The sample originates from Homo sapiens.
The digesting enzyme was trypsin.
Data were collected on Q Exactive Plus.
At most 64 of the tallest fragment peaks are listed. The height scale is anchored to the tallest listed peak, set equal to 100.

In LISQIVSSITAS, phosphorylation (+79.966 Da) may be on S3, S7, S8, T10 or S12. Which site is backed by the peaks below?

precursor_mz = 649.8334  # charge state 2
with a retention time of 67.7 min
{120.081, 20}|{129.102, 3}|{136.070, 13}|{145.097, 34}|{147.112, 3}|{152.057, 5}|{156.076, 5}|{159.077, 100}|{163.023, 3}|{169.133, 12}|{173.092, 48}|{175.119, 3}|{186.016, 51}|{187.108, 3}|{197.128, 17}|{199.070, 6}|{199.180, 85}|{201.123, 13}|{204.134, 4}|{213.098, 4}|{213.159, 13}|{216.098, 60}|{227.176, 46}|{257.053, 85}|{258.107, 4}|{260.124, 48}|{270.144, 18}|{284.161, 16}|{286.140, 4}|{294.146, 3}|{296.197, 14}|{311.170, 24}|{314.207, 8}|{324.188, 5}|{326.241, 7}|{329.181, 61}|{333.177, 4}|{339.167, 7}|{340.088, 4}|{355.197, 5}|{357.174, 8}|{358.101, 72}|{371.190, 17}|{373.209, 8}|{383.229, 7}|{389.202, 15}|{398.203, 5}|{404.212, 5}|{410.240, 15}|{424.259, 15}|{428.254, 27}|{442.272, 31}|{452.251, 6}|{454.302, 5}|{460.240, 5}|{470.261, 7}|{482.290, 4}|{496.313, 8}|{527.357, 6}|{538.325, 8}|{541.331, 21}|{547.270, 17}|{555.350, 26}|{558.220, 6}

S12 carries the modification: LISQIVSSITAS[Phospho]. A modification at S12 accounts for y1 at 186.016 and y2 at 257.053, whereas one at T10 does not. Fits S12, not S8: y1 at 186.016, y2 at 257.053 and y3 at 358.101. The signal assigned to y1 at 186.016, y2 at 257.053 and y3 at 358.101 is compatible with S12 and not with S7.

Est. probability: 0.99
Fragment assignments: internal-TA-CO 145.097, y2-H3PO4 159.077, internal-TA 173.092, y1 186.016, internal-VS 187.108, a2 199.180, internal-IS 201.123, internal-IV 213.159, internal-SQ 216.098, b2 227.176, y2 257.053, y3-H3PO4 260.124, b3-H2O 296.197, internal-ISQ-H2O 311.170, b3 314.207, internal-ISQ 329.181, y3-H2O 340.088, y3 358.101, y4-H3PO4 373.209, internal-SSIT 389.202, b4-H2O 424.259, internal-SQIV 428.254, y5-H3PO4 460.240, a5 527.357, b5-NH3 538.325, y6-H3PO4 547.270, b5 555.350, y5 558.220